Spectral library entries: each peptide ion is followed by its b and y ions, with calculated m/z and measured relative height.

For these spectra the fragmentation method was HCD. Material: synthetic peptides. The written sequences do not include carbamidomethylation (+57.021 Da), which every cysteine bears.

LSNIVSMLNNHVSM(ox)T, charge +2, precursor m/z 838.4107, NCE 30
```text
120.066, 9 = y1
201.123, 74 = b2
267.101, 61 = y2
315.166, 1000 = b3
354.133, 78 = y3
428.250, 422 = b4
453.201, 12 = y4
466.219, 17 = y8++
527.319, 111 = b5
590.260, 153 = y5
614.351, 20 = b6
704.303, 103 = y6
745.391, 28 = b7
818.346, 200 = y7
858.475, 9 = b8
931.430, 225 = y8
1062.471, 142 = y9
1149.503, 645 = y10
1223.620, 27 = b11
1248.571, 424 = y11
1322.688, 24 = b12
1361.655, 42 = y12
1409.721, 16 = b13
1475.698, 16 = y13
```

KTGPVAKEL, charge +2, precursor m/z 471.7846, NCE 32
```text
132.102, 365 = y1
230.150, 332 = b2
242.150, 8 = b5++
261.145, 136 = y2
287.171, 77 = b3
328.703, 177 = y6++
341.716, 26 = b7++
357.213, 30 = y7++
384.224, 48 = b4
389.239, 772 = y3
406.237, 592 = b8++
460.277, 630 = y4
483.293, 296 = b5
554.330, 1000 = b6
559.345, 84 = y5
656.398, 302 = y6
682.425, 730 = b7
713.419, 686 = y7
811.467, 137 = b8
814.467, 634 = y8
```

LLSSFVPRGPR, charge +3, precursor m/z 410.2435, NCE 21
```text
175.119, 1 = y1
227.175, 68 = b2
291.677, 5 = y5++
314.207, 3 = b3
329.193, 2 = y3
341.211, 1 = y6++
414.746, 14 = y7++
458.262, 42 = y8++
501.778, 1000 = y9++
558.320, 188 = y10++
582.347, 3 = y5
```

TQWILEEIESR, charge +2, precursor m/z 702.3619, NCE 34
```text
175.119, 75 = y1
230.114, 835 = b2
262.151, 208 = y2
391.194, 62 = y3
416.193, 281 = b3
504.278, 144 = y4
529.277, 47 = b4
633.320, 216 = y5
642.361, 6 = b5
762.363, 380 = y6
875.447, 950 = y7
988.531, 561 = y8
1174.610, 1000 = y9
```

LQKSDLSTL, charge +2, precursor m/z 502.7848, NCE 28
```text
132.102, 708 = y1
233.150, 1000 = y2
242.150, 631 = b2
320.182, 100 = y3
343.198, 65 = b6++
370.245, 34 = b3
386.714, 74 = b7++
437.237, 149 = b8++
457.277, 55 = b4
572.304, 144 = b5
635.325, 29 = y6
685.388, 508 = b6
763.420, 997 = y7
772.420, 613 = b7
873.468, 488 = b8
891.478, 375 = y8
```

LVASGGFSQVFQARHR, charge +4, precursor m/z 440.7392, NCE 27
```text
175.119, 103 = y1
213.160, 213 = b2
234.643, 4 = y3++
270.162, 13 = y4++
272.153, 10 = y6+++
284.197, 33 = b3
305.175, 21 = y7+++
312.178, 32 = y2
334.191, 38 = y5++
371.229, 8 = b4
376.872, 39 = y9+++
407.725, 614 = y6++
425.895, 12 = y10+++
428.250, 9 = b5
457.259, 1000 = y7++
485.272, 148 = b6
492.920, 32 = y13+++
521.289, 671 = y8++
539.316, 7 = y4
564.805, 899 = y9++
632.340, 76 = b7
638.339, 81 = y10++
666.850, 115 = y11++
695.360, 434 = y12++
719.372, 16 = b8
738.876, 217 = y13++
774.395, 33 = y14++
847.431, 26 = b9
```

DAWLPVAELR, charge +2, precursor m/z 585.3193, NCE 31
```text
175.119, 26 = y1
187.071, 28 = b2
288.203, 42 = y2
342.706, 109 = y6++
373.151, 422 = b3
399.248, 20 = y7++
417.246, 7 = y3
486.235, 50 = b4
488.283, 28 = y4
587.351, 24 = y5
684.404, 1000 = y6
797.488, 158 = y7
983.567, 24 = y8
```

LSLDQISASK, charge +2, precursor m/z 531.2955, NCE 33
```text
147.113, 268 = y1
201.123, 942 = b2
234.145, 163 = y2
305.182, 151 = y3
317.182, 29 = y6++
392.214, 602 = y4
429.234, 90 = b4
431.237, 144 = y8++
474.753, 57 = y9++
505.298, 279 = y5
557.293, 117 = b5
633.357, 406 = y6
748.384, 1000 = y7
861.468, 859 = y8
948.500, 809 = y9
```

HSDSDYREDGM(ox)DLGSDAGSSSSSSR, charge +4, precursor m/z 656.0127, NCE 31
```text
175.119, 67 = y1
225.098, 124 = b2
349.183, 76 = y3
436.215, 265 = y4
475.505, 78 = b12+++
523.247, 373 = y5
610.279, 405 = y6
655.241, 155 = b11++
697.311, 239 = y7
712.755, 1000 = b12++
754.333, 576 = y8
769.297, 369 = b13++
797.807, 138 = b14++
825.370, 105 = y9
898.837, 425 = b16++
934.355, 153 = b17++
940.397, 105 = y10
```

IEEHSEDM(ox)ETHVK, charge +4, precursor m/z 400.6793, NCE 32
```text
147.113, 1000 = y1
192.124, 135 = y3++
242.648, 228 = y4++
243.134, 106 = b2
246.181, 753 = y2
255.121, 30 = b4++
307.169, 43 = y5++
372.177, 20 = b3
380.687, 105 = y6++
383.240, 594 = y3
410.180, 63 = y10+++
420.672, 69 = b7++
484.288, 920 = y4
494.190, 21 = b8++
509.235, 29 = b4
546.237, 68 = y9++
558.711, 18 = b9++
613.330, 638 = y5
614.767, 96 = y10++
760.366, 75 = y6
840.337, 61 = b7
875.393, 72 = y7
987.372, 35 = b8
1091.467, 32 = y9
```

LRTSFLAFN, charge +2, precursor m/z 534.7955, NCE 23
```text
133.061, 629 = y1
270.192, 41 = b2
280.129, 545 = y2
303.174, 5 = b5++
351.166, 80 = y3
359.716, 17 = b6++
371.240, 6 = b3
395.235, 115 = b7++
458.272, 23 = b4
464.250, 31 = y4
468.769, 87 = b8++
605.341, 99 = b5
611.319, 6 = y5
698.351, 2 = y6
718.425, 300 = b6
789.462, 1000 = b7
799.398, 29 = y7
936.530, 630 = b8
955.500, 5 = y8
```